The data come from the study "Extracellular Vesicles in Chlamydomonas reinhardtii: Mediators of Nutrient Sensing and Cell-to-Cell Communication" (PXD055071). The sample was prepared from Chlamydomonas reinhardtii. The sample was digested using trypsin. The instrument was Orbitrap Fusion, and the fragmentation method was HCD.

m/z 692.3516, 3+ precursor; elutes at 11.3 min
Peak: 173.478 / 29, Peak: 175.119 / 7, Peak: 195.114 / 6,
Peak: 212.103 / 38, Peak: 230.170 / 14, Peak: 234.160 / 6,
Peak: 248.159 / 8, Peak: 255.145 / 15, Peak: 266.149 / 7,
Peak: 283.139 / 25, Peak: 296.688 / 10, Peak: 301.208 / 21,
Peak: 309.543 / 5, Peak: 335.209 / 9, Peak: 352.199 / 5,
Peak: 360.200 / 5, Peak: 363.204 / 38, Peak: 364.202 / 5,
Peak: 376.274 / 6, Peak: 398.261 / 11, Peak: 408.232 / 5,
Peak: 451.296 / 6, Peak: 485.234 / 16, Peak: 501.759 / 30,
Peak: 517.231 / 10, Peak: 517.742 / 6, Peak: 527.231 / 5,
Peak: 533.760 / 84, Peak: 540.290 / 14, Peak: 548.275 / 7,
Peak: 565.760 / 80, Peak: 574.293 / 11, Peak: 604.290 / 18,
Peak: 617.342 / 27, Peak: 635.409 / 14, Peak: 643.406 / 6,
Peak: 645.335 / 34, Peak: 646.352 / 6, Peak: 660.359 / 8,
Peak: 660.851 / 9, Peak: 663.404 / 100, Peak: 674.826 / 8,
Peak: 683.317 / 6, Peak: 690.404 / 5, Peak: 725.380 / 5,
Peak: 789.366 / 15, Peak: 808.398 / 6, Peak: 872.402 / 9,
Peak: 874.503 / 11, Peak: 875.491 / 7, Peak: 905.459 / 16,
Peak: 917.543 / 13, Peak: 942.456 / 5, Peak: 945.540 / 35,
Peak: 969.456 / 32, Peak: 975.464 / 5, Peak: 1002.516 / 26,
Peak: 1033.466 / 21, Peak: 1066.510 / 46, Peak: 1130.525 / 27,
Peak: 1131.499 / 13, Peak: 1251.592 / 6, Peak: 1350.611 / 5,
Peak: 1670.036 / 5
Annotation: 175.119 is y1 +R | 360.200 is y3 +GQ | 604.290 is y5 +PM[Oxidation] | 789.366 is y7 +GQ | 1033.466 is y9 +PM[Oxidation] | 517.231 is y9^2 | 1130.525 is y10 +P | 565.760 is y10^2 | 301.208 is b1 +[TMT6plex]-A | 398.261 is b2 +P | 663.404 is b5 +PPA | 874.503 is b8 +PGG | 945.540 is b9 +A | 540.290 is y5-CH4SO | 872.402 is y8-CH4SO | 969.456 is y9-CH4SO | 485.234 is y9-CH4SO^2 | 1066.510 is y10-CH4SO | 533.760 is y10-CH4SO^2 | 1251.592 is y13-CH4SO | 635.409 is a5 | 917.543 is a9 | 212.103 is internal PGG | 266.149 is internal PPA | 283.139 is internal GQP | 363.204 is internal PPPA | 527.231 is internal PPM[Oxidation]GQ | 230.170 is intact tag
Best match: [TMT6plex]-APPPAPGGAPPM[Oxidation]GQPM[Oxidation]GQR, 99%
Modifications: a TMT 6/10/11-plex tag on the N-terminus, oxidation on M12 and oxidation on M16; Molecular formula: C86[13C]4H144N25[15N]O26S2; Monoisotopic mass: 2074.0291 Da; Mass error: +1.9 ppm; Intensity explained: 66%; Bond coverage: 10 of 18; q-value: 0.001; Protein match: Dynamin-related GTPase (CHLRE_02g079550v5, A0A2K3E0G2); Protein positions: 840-858; Neutral mass: 2074.033 Da; Order not shown by the fragments: P3-A5, P6-G8, P11-M12, G13-Q14, P15-M16, G17-Q18